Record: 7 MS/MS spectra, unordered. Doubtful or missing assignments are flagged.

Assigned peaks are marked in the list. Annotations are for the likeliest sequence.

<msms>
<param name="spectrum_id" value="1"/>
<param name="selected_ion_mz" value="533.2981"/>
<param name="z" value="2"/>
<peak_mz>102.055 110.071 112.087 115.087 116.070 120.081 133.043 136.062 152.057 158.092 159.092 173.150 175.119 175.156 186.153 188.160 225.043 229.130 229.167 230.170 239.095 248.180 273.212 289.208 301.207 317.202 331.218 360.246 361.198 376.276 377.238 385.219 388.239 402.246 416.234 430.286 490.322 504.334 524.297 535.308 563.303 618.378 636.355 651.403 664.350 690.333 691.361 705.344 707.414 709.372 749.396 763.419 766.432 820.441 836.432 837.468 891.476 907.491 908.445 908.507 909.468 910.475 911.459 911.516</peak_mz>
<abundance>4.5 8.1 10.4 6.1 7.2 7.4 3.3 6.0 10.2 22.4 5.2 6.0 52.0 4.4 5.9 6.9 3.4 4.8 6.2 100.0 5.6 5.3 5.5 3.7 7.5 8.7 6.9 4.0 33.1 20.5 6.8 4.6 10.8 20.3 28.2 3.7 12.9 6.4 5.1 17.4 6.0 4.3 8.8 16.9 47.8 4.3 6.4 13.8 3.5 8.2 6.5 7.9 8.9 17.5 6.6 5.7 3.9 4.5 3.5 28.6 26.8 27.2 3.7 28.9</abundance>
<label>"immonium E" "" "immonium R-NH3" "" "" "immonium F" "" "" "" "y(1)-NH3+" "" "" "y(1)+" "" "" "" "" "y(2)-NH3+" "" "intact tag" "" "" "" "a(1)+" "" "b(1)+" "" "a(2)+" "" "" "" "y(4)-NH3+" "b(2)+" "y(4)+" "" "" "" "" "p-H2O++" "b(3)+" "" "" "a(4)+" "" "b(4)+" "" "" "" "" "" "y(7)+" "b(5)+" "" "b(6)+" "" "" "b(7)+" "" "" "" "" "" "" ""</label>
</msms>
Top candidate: (+229.16)-SAFEVGAR
Assignment confidence: 99%
Competing matches: none
Modified residues: a TMT 6/10/11-plex tag on the N-terminus
Elemental formula: C44[13C]4H77N12[15N]O14

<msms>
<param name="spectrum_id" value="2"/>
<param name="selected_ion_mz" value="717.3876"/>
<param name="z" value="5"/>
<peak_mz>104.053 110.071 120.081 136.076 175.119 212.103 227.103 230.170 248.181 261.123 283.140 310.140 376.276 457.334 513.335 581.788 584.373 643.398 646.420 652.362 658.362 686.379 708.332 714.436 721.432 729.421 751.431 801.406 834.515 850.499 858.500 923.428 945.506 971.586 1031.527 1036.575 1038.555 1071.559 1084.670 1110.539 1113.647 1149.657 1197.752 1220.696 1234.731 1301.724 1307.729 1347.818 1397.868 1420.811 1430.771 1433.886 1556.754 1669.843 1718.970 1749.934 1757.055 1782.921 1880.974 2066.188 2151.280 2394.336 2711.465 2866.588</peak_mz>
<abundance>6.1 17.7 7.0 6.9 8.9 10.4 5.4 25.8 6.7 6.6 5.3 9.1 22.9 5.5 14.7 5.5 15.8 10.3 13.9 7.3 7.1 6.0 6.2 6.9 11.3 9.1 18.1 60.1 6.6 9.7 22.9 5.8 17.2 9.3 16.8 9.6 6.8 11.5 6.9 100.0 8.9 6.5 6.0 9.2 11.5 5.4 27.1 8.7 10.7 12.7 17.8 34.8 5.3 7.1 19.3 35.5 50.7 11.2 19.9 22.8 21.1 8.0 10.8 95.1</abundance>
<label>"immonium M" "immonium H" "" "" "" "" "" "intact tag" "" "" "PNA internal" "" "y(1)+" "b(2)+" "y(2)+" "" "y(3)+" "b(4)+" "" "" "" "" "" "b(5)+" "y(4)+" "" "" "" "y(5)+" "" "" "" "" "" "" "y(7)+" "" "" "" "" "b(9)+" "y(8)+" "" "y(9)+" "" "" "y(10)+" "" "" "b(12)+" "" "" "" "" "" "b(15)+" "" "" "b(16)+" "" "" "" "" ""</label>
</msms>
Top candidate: K(+229.16)VADALTNAVAHVDDMPNALSALSDLHAHK(+229.16)
Assignment confidence: 85%
Competing matches: (+229.16)-KVADALTNAVAHVDDMPNALSALSDLHAHK(+229.16) 15%
The fragments leave the site open.
Modified residues: a TMT 6/10/11-plex tag on K1 and a TMT 6/10/11-plex tag on K30
Elemental formula: C150[13C]8H258N42[15N]2O48S
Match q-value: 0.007

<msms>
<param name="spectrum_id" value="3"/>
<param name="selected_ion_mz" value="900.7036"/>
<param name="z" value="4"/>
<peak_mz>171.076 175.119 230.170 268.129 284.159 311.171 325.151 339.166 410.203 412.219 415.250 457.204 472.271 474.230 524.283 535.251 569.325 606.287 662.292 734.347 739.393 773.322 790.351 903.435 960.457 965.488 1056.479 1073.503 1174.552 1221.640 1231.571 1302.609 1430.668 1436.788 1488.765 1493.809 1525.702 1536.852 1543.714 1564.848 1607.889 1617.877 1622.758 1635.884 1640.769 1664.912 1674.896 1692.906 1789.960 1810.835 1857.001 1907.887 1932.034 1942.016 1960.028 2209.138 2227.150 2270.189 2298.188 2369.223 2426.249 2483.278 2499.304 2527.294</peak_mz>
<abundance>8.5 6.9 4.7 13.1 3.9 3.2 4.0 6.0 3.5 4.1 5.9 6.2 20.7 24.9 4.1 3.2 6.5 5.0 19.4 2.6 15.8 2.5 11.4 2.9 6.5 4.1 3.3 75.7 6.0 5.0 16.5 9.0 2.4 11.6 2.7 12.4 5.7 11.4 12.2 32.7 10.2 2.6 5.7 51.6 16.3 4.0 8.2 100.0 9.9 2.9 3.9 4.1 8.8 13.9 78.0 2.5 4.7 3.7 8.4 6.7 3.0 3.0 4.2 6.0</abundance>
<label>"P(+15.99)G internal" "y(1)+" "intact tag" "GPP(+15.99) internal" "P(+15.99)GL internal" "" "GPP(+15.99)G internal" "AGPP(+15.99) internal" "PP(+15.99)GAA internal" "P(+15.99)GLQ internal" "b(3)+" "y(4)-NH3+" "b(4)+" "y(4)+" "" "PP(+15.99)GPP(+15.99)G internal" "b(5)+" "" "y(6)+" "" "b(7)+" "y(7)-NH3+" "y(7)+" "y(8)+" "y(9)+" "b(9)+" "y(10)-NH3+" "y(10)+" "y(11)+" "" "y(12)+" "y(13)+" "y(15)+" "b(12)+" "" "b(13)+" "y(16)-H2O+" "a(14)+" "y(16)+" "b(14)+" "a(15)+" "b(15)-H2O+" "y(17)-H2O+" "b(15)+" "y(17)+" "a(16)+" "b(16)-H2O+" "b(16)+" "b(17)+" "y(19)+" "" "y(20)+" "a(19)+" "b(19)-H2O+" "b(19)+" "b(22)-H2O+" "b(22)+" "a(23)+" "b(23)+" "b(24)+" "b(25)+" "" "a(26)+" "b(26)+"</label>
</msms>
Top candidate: (+229.16)-GGAGPP(+15.99)GPEGGK(+229.16)GAAGPP(+15.99)GPP(+15.99)GAAGTP(+15.99)GLQGMP(+15.99)GER
Assignment confidence: 70%
Competing matches: another sequence or form 30%

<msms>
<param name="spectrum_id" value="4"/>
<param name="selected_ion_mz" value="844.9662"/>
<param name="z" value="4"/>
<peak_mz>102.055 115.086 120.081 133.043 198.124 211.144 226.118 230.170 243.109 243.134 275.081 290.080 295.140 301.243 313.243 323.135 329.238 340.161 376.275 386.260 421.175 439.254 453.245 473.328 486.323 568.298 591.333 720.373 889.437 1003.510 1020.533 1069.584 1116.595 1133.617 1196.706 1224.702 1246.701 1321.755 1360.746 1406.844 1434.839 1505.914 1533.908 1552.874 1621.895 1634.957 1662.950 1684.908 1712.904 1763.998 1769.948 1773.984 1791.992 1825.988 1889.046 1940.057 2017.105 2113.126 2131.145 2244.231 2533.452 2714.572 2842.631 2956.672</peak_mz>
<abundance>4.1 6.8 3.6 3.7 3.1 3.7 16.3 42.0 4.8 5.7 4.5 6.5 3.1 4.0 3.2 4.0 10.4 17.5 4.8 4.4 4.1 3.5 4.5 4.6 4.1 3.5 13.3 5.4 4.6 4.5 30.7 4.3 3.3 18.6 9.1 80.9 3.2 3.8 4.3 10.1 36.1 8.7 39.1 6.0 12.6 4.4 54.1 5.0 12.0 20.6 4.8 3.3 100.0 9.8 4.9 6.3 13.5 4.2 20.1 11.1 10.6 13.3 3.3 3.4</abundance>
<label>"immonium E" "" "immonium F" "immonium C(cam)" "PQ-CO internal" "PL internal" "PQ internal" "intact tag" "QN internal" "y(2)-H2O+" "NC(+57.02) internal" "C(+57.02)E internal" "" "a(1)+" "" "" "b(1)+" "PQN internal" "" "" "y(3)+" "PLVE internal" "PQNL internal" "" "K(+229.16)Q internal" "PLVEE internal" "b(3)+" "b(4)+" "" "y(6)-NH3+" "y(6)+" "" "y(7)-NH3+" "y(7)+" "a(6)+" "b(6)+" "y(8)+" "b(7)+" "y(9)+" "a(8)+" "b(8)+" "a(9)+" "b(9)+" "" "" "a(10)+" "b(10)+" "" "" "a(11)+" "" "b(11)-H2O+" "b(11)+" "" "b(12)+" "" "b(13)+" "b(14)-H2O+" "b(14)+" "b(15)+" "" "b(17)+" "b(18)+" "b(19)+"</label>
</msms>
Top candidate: (+229.16)-VFDEFK(+229.16)PLVEEPQNLIK(+229.16)QNC(+57.02)EL
Assignment confidence: 99%
Competing matches: none
Modified residues: a TMT 6/10/11-plex tag on the N-terminus, a TMT 6/10/11-plex tag on K6, a TMT 6/10/11-plex tag on K17 and carbamidomethylation on C20
Elemental formula: C145[13C]12H249N32[15N]3O44S

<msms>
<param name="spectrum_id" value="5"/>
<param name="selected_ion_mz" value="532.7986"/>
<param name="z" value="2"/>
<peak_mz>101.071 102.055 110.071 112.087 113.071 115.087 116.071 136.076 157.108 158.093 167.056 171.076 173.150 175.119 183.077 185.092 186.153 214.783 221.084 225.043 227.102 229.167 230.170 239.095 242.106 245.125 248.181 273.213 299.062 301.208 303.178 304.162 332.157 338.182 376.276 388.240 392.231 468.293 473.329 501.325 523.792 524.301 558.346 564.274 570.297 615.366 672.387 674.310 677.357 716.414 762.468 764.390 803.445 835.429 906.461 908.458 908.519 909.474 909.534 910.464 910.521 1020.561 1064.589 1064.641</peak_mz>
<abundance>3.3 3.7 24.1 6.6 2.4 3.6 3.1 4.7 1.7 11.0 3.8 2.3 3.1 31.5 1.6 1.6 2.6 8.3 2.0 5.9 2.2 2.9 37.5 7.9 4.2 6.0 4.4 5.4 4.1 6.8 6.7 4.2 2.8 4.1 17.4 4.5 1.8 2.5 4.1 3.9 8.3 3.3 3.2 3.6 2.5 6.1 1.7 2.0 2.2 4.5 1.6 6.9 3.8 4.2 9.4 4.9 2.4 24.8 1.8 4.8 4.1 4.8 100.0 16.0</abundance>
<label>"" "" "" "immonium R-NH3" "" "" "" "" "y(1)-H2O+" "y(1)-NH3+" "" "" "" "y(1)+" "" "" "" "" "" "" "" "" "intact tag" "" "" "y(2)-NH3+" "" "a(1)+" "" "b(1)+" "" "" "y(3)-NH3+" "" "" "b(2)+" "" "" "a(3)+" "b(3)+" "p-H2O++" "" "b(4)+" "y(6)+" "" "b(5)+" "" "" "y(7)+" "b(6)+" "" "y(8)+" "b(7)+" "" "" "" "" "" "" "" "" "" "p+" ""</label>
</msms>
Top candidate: (+229.16)-ASLGGTSSR
Assignment confidence: 99%
Competing matches: none
Modified residues: a TMT 6/10/11-plex tag on the N-terminus
Elemental formula: C40[13C]4H78N13[15N]O16

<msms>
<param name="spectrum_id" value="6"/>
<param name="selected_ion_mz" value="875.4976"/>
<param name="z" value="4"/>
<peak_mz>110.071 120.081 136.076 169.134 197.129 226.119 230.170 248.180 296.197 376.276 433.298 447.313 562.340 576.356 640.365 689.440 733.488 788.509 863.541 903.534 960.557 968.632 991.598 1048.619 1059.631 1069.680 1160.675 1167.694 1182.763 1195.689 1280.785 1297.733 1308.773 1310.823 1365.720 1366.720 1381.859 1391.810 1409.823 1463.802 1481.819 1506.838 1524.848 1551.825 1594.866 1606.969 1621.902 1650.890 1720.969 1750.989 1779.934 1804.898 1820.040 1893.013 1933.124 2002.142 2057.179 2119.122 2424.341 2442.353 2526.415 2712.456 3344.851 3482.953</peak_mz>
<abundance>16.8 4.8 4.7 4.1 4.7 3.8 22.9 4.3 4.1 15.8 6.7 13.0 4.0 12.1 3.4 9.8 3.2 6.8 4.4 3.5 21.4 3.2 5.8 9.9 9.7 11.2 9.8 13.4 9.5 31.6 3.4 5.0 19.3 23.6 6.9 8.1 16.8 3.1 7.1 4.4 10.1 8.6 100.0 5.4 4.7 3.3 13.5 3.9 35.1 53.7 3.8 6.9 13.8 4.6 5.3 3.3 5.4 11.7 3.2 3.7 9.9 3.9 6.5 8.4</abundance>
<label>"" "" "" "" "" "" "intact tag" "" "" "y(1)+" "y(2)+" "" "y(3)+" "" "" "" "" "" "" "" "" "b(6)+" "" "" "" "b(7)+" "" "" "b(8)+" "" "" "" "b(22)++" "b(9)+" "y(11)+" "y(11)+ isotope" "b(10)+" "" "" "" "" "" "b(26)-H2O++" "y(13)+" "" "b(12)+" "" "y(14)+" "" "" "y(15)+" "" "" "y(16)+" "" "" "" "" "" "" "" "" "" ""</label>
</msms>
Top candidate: (+229.16)-GGK(+229.16)PGLTIQAPQLEVSVPSANIEGLEGK(+229.16) + a sodium ion in place of a proton (+21.982 Da) (site open)
Assignment confidence: 90%
Competing matches: none

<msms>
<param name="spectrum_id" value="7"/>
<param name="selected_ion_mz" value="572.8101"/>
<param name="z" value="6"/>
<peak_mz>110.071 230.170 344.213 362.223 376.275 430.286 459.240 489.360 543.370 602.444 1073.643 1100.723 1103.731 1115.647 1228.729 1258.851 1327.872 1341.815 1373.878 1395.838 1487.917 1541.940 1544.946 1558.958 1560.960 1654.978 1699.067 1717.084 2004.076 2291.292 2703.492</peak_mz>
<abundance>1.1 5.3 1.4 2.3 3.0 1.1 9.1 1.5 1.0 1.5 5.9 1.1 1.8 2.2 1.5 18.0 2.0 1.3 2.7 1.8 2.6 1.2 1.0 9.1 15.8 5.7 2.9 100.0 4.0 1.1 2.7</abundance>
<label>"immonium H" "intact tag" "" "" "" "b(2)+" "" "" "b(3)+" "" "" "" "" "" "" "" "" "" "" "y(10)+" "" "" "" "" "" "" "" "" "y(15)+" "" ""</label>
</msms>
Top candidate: (+229.16)-SLLSNVEGDNAVPMQHN(+0.98)NRPTQPLK(+229.16)GR
Assignment confidence: 45%
Competing matches: another sequence or form 55%

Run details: Origin (species): Homo sapiens. Protease: trypsin. Run on Q Exactive HF-X. Where isotope peaks gave a fragment's charge, it was converted to its singly charged m/z.